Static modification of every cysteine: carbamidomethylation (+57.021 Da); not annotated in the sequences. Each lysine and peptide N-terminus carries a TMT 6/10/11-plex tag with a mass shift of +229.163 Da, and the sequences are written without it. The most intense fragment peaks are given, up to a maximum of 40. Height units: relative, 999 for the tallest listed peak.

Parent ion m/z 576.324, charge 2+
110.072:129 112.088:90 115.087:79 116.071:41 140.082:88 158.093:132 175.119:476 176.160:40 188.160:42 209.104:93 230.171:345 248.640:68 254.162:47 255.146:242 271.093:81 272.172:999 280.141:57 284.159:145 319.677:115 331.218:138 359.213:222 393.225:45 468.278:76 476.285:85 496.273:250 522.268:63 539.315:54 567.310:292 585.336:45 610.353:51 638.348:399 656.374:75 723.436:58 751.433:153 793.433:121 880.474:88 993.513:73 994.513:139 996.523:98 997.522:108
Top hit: EHAALEPR
Assignment confidence: near certain
Mods: only the fixed ones
Chemical formula: C47[13C]4H83N14[15N]O15
Monoisotopic mass: 1150.6298 Da
Explained intensity: 81%
Bond coverage: 7 of 7
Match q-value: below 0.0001
Species: Mus musculus
Neutral mass: 1150.633 Da
Stretches of unproven order: none
Fragment ions: H immonium = 110.072 | R-NH3 immonium = 112.088 | y1-NH3+ = 158.093 | y1+ = 175.119 | int. HA = 209.104 | intact tag = 230.171 | y2-H2O+ = 254.162 | y2-NH3+ = 255.146 | y2+ = 272.172 | int. HAA = 280.141 | b4++ = 319.677 | a1+ = 331.218 | b1+ = 359.213 | int. HAAL = 393.225 | a2+ = 468.278 | b2+ = 496.273 | a3+ = 539.315 | b3+ = 567.310 | y5+ = 585.336 | a4+ = 610.353 | b4+ = 638.348 | y6+ = 656.374 | a5+ = 723.436 | b5+ = 751.433 | y7+ = 793.433 | b6+ = 880.474

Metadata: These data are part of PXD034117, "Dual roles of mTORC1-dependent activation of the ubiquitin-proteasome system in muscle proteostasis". This sample is of Mus musculus origin. Sample details: material: skeletal muscle. The proteins underwent trypsin digestion. Instrument for these spectra: Q Exactive HF.